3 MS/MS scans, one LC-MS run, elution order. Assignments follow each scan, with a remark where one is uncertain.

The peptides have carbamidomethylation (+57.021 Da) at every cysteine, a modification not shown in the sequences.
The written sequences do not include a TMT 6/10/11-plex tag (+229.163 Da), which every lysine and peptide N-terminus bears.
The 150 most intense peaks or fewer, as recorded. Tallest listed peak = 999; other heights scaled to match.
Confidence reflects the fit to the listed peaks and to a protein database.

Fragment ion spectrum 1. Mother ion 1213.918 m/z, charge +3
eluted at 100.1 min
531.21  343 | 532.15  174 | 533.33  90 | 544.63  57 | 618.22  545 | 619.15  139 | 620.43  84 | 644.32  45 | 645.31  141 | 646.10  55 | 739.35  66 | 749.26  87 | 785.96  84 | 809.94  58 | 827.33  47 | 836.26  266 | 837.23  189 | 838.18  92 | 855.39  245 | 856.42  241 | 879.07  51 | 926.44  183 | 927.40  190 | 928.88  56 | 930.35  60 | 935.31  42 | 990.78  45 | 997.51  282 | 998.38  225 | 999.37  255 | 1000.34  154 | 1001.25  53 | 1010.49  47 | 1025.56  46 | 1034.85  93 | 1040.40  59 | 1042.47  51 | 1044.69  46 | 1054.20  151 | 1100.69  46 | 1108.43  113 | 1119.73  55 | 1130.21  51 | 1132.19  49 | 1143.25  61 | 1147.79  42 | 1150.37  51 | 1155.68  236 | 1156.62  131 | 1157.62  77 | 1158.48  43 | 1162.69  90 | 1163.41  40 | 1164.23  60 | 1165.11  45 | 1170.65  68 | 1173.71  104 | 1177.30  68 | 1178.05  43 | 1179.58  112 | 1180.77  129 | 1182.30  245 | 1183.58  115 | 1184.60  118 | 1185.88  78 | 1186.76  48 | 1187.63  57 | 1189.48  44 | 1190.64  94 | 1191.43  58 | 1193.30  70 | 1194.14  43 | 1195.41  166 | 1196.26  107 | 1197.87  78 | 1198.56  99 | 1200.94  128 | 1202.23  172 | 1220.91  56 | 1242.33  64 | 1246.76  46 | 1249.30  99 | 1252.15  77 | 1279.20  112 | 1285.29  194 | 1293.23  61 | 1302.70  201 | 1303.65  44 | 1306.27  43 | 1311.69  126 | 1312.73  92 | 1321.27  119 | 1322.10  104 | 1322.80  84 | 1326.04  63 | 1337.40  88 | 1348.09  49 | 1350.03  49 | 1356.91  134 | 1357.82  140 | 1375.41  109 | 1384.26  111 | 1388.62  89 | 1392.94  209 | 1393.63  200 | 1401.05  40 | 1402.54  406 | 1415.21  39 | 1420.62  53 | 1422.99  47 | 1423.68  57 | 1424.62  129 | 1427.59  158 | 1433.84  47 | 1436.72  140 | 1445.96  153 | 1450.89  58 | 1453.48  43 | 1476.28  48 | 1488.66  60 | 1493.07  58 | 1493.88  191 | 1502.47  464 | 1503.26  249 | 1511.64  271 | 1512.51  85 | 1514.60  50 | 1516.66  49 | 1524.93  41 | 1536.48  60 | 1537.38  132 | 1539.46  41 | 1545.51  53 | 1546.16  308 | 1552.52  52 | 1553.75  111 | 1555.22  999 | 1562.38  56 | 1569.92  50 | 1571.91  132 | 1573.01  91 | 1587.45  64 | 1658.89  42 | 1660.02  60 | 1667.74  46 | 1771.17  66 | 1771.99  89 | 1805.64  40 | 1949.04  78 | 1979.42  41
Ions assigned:
618.22,y6
531.21,y5
997.51,b8
836.26,y8
999.37,y9
855.39,b6
1155.68,b10
998.38,b8 isotope
926.44,b7
1000.34,y9 isotope
645.31,b4
619.15,y6 isotope
1156.62,b10 isotope
1321.27,y25²⁺
1184.60,a11
1108.43,y20²⁺ or b20²⁺
1553.75,b14-NH3
749.26,y7
1423.68,b13
1552.52,y14
Likeliest peptide: VSQTPIAAGTGPNFSLSDLESSSYYSMSPGAMR with an M+2 precursor
Estimated probability: 50%
Other candidates: VSQTPIAAGTGPN(+0.98)FSLSDLESSSYYSMSPGAMR with an M+1 precursor, probability 45%
Protein: Nuclear factor 1 A-type (Nfia, Q02780)
Species: Mus musculus
Measured neutral mass: 3638.732 Da (M+2 peak)

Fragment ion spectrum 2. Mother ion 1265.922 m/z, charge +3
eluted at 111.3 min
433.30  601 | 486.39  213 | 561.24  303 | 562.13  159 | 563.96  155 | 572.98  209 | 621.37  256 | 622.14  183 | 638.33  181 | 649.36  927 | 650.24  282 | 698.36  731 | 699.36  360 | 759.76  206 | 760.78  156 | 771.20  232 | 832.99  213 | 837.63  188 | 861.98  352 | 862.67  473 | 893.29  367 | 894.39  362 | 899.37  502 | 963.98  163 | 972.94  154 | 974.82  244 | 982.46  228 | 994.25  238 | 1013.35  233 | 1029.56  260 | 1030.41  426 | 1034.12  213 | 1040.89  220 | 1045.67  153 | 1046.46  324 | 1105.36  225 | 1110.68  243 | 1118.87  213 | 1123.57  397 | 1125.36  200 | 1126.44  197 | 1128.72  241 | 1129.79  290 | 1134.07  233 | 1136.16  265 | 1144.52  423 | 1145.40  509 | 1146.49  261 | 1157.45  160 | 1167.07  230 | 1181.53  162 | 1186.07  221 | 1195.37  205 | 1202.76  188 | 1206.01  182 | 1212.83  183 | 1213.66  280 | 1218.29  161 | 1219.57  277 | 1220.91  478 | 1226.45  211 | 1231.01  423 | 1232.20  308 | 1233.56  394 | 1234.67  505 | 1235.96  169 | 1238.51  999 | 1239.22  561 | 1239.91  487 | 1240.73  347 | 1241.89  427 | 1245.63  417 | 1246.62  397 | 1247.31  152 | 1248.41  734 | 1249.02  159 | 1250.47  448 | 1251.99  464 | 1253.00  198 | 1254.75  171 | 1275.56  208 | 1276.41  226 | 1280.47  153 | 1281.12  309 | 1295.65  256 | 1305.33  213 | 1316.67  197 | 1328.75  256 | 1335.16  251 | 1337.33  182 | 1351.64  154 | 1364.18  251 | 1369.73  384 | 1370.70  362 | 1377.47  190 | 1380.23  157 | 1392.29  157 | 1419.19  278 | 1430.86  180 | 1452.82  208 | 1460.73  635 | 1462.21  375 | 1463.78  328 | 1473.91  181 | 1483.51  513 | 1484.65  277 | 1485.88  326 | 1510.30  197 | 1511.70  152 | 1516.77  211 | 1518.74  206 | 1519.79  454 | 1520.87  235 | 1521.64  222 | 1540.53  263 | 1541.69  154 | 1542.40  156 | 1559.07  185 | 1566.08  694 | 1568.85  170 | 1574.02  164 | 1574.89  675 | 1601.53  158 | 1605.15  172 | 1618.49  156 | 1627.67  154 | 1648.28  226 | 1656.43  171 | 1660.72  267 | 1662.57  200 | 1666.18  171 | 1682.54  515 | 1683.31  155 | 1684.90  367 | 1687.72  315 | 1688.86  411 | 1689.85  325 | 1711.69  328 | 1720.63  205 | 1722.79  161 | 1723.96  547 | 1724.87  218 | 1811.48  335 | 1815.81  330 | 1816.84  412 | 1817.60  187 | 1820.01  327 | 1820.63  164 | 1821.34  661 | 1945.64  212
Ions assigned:
1238.51,b9
649.36,b4
698.36,y4
433.30,y2
1483.51,b11
899.37,b14-H2O²⁺
1144.52,y8
1816.84,b14 isotope
1123.57,b8
1369.73,b10
893.29,b6
1370.70,b10 isotope
699.36,y4 isotope
861.98,y13²⁺
1815.81,b14
1687.72,b13
561.24,y3
650.24,b4 isotope
1213.66,y19²⁺
1484.65,b11 isotope
1029.56,y7
572.98,y8²⁺
1275.56,y9
1518.74,y11
638.33,y9²⁺
1722.79,y13
972.94,b15²⁺
Likeliest peptide: QAGYPFTEDMNGFQQEGFGWMDMTVHQGK with an M+1 precursor
Estimated probability: 98%
Protein: Choline dehydrogenase, mitochondrial (Chdh, Q8BJ64)
Species: Mus musculus
Measured neutral mass: 3794.744 Da (M+1 peak)
Order taken from the database: Q1-Y4, P5-F6, T7-E8, G12-F13, G17-F18, G19-W20, M23-V25, G28-K29

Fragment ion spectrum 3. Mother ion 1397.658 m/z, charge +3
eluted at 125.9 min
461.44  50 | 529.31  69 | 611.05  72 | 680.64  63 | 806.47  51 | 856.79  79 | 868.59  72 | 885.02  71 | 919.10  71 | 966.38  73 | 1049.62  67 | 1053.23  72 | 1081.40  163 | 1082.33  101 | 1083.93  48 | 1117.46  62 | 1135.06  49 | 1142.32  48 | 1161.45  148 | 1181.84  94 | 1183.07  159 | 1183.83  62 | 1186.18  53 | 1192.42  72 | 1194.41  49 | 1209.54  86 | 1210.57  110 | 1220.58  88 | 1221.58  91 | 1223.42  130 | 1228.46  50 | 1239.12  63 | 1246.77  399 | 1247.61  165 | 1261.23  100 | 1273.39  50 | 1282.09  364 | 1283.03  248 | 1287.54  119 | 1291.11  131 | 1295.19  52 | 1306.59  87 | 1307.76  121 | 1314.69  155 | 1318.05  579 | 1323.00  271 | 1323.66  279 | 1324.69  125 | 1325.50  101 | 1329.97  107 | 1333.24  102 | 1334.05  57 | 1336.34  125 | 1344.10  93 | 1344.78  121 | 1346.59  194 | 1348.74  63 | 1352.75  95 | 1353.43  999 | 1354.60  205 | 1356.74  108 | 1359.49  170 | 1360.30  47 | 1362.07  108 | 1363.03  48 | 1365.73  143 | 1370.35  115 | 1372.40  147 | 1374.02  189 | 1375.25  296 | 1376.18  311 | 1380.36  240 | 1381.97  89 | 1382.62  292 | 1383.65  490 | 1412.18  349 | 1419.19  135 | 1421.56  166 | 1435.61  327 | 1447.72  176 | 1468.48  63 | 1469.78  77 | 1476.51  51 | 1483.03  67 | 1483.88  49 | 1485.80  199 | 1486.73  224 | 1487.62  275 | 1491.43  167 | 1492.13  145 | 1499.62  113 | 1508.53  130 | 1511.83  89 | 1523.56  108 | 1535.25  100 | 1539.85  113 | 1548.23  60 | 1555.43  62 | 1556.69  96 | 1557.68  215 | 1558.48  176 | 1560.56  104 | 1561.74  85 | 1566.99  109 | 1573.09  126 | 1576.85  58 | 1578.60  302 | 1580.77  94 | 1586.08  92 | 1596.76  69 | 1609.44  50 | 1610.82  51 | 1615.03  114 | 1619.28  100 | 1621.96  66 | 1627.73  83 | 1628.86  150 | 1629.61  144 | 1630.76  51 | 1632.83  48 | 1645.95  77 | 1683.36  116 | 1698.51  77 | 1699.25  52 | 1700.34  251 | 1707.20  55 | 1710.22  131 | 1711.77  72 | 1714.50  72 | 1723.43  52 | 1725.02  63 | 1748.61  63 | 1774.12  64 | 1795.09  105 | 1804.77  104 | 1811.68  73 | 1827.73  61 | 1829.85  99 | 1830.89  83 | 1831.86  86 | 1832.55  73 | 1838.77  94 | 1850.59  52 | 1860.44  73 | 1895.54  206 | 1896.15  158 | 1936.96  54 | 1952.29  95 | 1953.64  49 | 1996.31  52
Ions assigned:
1318.05,b9
1282.09,b20²⁺
1323.00,y10
1372.40,y23²⁺
1539.85,y12-NH3
1566.99,y26²⁺
1352.75,b22²⁺
1181.84,b18²⁺
1344.10,b22-H2O²⁺
611.05,b8²⁺
1117.46,b17²⁺
461.44,y7²⁺
Likeliest peptide: RSPLTICYPEYTGSNTYEEAAAYIQCQFEDLNR with an M+2 precursor
Estimated probability: 55%
Other candidates: RSPLTICYPEYTGSN(+0.98)TYEEAAAYIQCQFEDLNR with an M+1 precursor, probability 30%
Protein: Guanine nucleotide-binding protein G(i) subunit alpha-3 (Gnai3, Q9DC51)
Species: Mus musculus
Measured neutral mass: 4189.952 Da (M+2 peak)

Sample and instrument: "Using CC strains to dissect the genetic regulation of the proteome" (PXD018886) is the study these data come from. The biological material was derived from Mus musculus. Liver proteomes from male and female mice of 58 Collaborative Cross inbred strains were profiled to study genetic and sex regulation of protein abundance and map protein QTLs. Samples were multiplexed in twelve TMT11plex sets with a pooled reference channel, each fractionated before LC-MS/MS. Enzyme used for proteolysis: trypsin. Fragment spectra were generated by CID and measured on Orbitrap Fusion Lumos. MS2 resolution: low (0.5 m/z tolerance).